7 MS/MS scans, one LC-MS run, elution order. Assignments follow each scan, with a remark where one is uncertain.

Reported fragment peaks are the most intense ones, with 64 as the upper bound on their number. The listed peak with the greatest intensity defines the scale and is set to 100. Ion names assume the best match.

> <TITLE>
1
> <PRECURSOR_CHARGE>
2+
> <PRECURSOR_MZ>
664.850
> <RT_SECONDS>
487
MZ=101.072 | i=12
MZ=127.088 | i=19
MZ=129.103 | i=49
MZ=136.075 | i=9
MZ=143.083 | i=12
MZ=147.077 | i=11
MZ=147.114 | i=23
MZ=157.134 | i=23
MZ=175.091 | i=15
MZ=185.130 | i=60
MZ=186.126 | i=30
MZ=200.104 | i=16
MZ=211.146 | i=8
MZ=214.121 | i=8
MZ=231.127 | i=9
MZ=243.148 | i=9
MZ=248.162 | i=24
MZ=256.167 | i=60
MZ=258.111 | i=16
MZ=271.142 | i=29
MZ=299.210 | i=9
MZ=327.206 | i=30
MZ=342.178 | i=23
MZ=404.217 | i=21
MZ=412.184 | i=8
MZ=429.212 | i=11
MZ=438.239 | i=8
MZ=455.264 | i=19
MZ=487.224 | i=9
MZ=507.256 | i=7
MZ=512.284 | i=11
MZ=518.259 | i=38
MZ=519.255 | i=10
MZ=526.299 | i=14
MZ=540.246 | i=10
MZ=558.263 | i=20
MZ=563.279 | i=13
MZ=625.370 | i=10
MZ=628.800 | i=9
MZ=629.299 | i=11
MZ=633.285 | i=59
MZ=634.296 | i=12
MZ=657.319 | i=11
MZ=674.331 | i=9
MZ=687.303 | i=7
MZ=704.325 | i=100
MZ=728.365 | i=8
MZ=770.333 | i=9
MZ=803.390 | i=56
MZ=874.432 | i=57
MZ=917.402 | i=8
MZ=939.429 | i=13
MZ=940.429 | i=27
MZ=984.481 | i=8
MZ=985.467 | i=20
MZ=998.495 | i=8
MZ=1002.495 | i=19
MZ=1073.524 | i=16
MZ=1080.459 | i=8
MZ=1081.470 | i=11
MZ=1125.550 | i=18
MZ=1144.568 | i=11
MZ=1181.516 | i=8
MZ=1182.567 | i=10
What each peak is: y1 at 147.077; y3 at 404.217; y4 at 518.259; y5 at 633.285; y6 at 704.325; y7 at 803.390; y8 at 874.432; y9 at 1002.495; y10 at 1073.524; y11 at 1144.568; b2 at 185.130; b3 at 256.167; b4 at 327.206; b5 at 455.264; b6 at 526.299; b7 at 625.370; y2-H2O at 258.111; y6-NH3 at 687.303; y9-H2O at 984.481; y9-NH3 at 985.467; b5-NH3 at 438.239; a2 at 157.134; a4 at 299.210; int AA at 143.083; int AQ at 200.104; int AAA at 214.121; int NK at 243.148; int AAQ at 271.142; int AAAQ at 342.178; int AN(+0.98)NK at 429.212; immonium Q at 101.072
Proposed peptide: LAAAQAVAN(+0.98)NKEQ
Assignment confidence: 90%
Other candidates: LAAAQAVANN(+0.98)KEQ, probability 10%
Modified residues: deamidation on N9 | Calculated monoisotopic mass: 1327.6732 Da

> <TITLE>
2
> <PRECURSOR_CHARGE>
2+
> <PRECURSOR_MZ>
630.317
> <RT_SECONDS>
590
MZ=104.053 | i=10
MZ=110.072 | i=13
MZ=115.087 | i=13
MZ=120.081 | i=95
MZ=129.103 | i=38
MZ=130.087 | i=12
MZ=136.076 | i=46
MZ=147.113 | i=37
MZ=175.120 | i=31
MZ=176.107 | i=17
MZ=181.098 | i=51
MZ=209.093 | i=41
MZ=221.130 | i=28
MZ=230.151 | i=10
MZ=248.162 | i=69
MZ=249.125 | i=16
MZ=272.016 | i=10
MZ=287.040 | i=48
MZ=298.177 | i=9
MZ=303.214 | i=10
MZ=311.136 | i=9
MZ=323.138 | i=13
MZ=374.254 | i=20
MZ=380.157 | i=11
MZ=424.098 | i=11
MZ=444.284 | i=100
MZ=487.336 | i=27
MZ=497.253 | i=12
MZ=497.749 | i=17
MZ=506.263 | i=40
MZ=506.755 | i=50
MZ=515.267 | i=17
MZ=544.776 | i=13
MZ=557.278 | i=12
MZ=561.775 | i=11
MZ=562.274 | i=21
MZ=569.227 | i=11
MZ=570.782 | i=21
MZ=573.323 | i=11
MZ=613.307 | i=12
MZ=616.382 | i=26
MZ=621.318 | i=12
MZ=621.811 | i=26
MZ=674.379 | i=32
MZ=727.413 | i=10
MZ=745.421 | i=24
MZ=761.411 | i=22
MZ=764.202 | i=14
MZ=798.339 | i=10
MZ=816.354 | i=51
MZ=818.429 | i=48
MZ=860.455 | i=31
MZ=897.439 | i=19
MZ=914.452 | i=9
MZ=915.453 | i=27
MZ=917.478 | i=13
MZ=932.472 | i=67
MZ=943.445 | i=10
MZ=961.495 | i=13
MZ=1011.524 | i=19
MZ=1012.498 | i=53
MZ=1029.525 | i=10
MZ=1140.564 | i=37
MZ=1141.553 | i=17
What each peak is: y1 at 147.113; y2 at 248.162; y4 at 444.284; y5 at 573.323; y6 at 674.379; y7 at 761.411; y8 at 818.429; y9 at 932.472; y10 at 1029.525; y10^2 at 515.267; b8 at 816.354; y1-H2O at 129.103; y1-NH3 at 130.087; y2-H2O at 230.151; y9-NH3 at 915.453; y10-H2O at 1011.524; y10-NH3 at 1012.498; y10-H2O^2 at 506.263; y10-NH3^2 at 506.755; b8-H2O at 798.339; prec-H2O^2 at 621.318; prec-NH3^2 at 621.811; int T(-18.01)P at 181.098; int PVT at 298.177; immonium F at 120.081
Proposed peptide: FT(-18.01)PNGSTEPVTK
Assignment confidence: 85%
Modified residues: dehydration on T2 | Calculated monoisotopic mass: 1258.6194 Da

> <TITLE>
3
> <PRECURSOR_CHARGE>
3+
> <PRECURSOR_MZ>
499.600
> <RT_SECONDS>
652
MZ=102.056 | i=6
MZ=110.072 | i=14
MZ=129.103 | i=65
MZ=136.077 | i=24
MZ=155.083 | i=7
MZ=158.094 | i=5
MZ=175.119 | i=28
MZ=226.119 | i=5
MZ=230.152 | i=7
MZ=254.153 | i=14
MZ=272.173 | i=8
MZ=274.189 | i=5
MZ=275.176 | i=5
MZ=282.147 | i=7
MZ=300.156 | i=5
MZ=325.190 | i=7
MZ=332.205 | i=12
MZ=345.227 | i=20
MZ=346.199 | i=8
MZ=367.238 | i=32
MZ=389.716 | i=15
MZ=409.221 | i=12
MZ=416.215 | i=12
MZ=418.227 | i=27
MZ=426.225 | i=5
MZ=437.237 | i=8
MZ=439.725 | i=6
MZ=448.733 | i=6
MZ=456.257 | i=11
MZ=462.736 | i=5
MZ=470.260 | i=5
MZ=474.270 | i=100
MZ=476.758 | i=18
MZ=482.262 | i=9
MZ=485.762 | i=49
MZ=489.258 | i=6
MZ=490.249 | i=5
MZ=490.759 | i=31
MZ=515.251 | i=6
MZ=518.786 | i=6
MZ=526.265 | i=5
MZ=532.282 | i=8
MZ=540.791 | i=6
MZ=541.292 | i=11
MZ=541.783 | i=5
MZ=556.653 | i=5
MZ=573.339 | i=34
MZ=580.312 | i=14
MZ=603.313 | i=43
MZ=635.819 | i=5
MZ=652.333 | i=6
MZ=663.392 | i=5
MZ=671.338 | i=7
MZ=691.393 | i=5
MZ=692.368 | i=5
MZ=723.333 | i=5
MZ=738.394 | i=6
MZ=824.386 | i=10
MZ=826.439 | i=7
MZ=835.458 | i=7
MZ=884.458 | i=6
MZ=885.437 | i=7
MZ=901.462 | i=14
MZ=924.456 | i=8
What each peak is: y1 at 175.119; y2 at 274.189; y3 at 345.227; y4 at 474.270; y5 at 573.339; y8 at 826.439; y11^2 at 541.292; b2 at 230.152; b4 at 416.215; b7 at 671.338; b10 at 924.456; b10^2 at 462.736; y1-NH3 at 158.094; y4-H2O at 456.257; y11-H2O^2 at 532.282; int VEA-H2O at 282.147; int VEA at 300.156; immonium E at 102.056
Proposed peptide: TKGEPGTGN(-17.03)VVEAVR
Assignment confidence: 70%

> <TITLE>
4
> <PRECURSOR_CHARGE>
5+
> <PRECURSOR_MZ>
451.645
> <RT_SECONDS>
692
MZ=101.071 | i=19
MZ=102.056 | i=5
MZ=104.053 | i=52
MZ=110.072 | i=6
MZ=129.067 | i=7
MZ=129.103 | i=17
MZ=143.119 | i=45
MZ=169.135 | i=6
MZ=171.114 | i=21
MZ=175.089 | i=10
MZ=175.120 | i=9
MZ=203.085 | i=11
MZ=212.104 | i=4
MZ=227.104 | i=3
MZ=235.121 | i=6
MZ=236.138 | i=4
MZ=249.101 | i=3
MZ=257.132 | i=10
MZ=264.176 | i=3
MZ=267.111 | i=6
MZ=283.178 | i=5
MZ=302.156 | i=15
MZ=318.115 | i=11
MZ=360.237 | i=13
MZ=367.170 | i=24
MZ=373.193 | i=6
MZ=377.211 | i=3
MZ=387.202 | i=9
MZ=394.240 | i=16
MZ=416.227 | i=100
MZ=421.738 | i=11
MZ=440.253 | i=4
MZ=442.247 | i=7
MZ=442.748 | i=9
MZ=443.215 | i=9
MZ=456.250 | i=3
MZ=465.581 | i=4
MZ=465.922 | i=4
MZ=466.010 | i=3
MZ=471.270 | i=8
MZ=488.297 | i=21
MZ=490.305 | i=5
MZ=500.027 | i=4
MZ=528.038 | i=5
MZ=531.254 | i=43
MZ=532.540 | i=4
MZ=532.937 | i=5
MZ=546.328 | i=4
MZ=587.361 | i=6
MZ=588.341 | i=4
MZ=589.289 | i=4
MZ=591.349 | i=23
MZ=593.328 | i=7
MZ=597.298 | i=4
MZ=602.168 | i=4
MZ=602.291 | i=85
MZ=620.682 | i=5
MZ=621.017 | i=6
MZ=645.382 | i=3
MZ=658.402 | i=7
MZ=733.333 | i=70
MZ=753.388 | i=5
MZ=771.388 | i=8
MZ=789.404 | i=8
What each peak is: y1 at 175.120; y3 at 360.237; y4 at 488.297; y5 at 587.361; y6 at 658.402; y10^2 at 593.328; y16^3 at 620.682; b2 at 129.067; b13^3 at 465.581; b14^3 at 532.937; y4-NH3 at 471.270; y4-NH3^2 at 236.138; a2 at 101.071; immonium E at 102.056; immonium H at 110.072; y16^3 M+1 at 621.017
Proposed peptide: GAEHPHLAQKPEVW(+15.99)AVQGKR
Assignment confidence: 35%

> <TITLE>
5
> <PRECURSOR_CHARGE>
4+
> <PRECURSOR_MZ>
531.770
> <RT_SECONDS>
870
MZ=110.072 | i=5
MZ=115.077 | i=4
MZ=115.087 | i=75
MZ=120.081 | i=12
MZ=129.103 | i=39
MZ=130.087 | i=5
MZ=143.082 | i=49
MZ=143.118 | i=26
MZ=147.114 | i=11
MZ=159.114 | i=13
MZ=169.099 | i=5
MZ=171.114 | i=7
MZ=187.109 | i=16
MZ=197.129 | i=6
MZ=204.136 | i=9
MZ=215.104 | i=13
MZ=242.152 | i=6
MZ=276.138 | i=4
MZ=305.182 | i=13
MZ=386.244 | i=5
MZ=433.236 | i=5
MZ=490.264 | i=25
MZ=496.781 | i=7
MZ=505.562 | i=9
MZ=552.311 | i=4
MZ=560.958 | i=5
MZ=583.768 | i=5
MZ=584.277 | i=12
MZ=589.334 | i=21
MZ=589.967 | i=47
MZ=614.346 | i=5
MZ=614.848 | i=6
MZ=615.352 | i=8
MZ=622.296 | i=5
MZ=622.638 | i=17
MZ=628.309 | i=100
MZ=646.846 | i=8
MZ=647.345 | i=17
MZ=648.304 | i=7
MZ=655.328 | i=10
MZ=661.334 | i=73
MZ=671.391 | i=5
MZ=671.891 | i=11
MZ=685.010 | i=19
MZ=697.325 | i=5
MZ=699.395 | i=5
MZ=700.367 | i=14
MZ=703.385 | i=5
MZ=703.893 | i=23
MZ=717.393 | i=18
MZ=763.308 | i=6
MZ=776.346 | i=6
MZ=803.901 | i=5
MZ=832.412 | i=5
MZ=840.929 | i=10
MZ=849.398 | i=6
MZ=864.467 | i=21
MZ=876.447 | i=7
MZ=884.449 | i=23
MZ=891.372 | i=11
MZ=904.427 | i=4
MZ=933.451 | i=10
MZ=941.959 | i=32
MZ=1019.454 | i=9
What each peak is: y1 at 147.114; y2 at 204.136; y3 at 305.182; y4 at 433.236; y5 at 490.264; y6 at 589.334; y7 at 717.393; y8 at 864.467; y9^2 at 496.781; y12^2 at 703.385; y14^2 at 840.929; y14^3 at 560.958; y15^2 at 884.449; y15^3 at 589.967; y16^2 at 941.959; y16^3 at 628.309; y17^3 at 661.334; y18^3 at 685.010; b2 at 143.082; b3 at 242.152; y1-H2O at 129.103; y1-NH3 at 130.087; y2-NH3 at 187.109; y7-NH3 at 700.367; y13-NH3^2 at 803.901; y14-NH3^2 at 832.412; y16-NH3^2 at 933.451; b11-NH3^2 at 622.296; a2 at 115.087; int AV-CO at 143.118; int AV at 171.114; int VD at 215.104; int FQ at 276.138; immonium F at 120.081
Proposed peptide: AAVDSGW(+31.99)REQKFQVGQTGK
Assignment confidence: 85%
Modified residues: dioxidation on W7 | Calculated monoisotopic mass: 2123.0396 Da

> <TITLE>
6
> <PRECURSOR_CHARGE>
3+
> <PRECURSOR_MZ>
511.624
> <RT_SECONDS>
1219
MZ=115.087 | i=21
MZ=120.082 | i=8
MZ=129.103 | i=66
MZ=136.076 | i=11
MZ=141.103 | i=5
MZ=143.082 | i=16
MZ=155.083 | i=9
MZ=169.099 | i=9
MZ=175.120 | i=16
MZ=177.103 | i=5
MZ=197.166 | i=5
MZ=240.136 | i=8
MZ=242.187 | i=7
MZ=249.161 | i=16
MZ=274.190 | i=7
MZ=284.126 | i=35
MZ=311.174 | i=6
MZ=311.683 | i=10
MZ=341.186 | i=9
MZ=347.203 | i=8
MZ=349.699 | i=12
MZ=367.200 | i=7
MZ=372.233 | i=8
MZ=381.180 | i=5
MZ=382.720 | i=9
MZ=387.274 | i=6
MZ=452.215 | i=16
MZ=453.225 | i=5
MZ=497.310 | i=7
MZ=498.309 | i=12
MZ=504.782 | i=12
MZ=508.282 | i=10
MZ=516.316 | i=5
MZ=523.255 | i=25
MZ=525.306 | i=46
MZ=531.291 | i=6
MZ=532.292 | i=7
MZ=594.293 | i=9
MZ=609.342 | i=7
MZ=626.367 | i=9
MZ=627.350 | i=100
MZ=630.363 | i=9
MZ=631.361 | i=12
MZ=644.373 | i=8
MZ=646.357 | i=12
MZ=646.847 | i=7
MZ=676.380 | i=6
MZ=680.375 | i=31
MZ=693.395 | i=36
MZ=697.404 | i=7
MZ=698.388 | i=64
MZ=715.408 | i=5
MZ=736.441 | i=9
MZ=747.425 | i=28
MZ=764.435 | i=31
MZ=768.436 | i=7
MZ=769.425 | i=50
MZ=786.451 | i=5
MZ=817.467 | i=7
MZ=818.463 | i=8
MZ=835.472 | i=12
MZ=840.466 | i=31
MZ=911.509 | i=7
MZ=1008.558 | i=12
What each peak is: y1 at 175.120; y2 at 274.190; y3 at 387.274; y4 at 516.316; y5 at 627.350; y6 at 698.388; y6^2 at 349.699; y7 at 769.425; y8 at 840.466; y9 at 911.509; y10 at 1008.558; y10^2 at 504.782; b2 at 242.187; b5 at 525.306; b6^2 at 311.683; b7 at 693.395; b7^2 at 347.203; b8 at 764.435; b8^2 at 382.720; b9 at 835.472; y4-H2O at 498.309; y5-H2O at 609.342; y6-H2O at 680.375; y6-NH3^2 at 341.186; b5-NH3 at 508.282; b7-NH3 at 676.380; b9-H2O at 817.467; a5 at 497.310; a8 at 736.441; int AA-CO at 115.087; int PA-CO at 141.103; int AA at 143.082; int PG at 155.083; int PA at 169.099; int PAA at 240.136; int PGE at 284.126; int PAAA at 311.174; int PGEP at 381.180; int PGEPA at 452.215; int PGEPAA at 523.255
Proposed peptide: KIPGEPAAAAQ(-17.03)ELVR
Assignment confidence: 70%

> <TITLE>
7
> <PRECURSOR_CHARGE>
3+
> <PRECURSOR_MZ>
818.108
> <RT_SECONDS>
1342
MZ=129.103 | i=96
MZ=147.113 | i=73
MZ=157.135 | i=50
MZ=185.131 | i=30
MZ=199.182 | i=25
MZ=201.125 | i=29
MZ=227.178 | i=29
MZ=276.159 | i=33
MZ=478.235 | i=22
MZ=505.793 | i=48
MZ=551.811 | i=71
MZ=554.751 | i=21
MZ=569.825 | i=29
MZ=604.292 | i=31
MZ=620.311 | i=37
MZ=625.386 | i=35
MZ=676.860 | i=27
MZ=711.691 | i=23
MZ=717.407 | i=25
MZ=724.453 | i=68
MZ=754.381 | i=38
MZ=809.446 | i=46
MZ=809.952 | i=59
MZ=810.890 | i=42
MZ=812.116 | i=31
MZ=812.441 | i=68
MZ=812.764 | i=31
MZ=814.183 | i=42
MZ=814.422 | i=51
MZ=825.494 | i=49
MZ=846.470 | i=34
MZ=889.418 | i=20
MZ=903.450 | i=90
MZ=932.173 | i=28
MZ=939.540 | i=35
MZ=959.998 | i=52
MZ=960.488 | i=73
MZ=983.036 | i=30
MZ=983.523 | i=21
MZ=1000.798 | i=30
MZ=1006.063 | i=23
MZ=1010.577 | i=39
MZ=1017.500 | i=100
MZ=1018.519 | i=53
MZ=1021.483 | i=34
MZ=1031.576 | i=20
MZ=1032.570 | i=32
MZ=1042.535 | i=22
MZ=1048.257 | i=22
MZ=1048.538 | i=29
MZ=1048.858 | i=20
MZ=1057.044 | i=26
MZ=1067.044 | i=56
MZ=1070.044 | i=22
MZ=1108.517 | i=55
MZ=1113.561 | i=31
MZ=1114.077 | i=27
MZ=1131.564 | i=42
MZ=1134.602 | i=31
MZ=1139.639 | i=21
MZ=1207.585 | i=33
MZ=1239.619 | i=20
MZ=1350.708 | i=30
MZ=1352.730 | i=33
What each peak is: y1 at 147.113; y2 at 276.159; y7 at 717.407; y8 at 846.470; y10 at 1031.576; y11^2 at 551.811; y21^2 at 1134.602; b2 at 185.131; b7 at 809.446; b12 at 1350.708; y1-H2O at 129.103; b9-H2O at 1032.570; a2 at 157.135; prec-H2O^3 at 812.116; prec-NH3^3 at 812.441
Proposed peptide: ALEEPLRQIANN(+0.98)AGKEGSVVVEK
Assignment confidence: 50%
Other candidates: ALEEPLRQIAN(+0.98)NAGKEGSVVVEK, probability 20%; ALEEPLRQ(+0.98)IANNAGKEGSVVVEK, probability 5%

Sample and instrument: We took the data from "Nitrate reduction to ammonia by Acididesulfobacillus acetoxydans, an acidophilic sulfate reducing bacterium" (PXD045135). Material from Acididesulfobacillus acetoxydans was analysed. Protein cleavage by trypsin. Instrument: Orbitrap Exploris 480, HCD.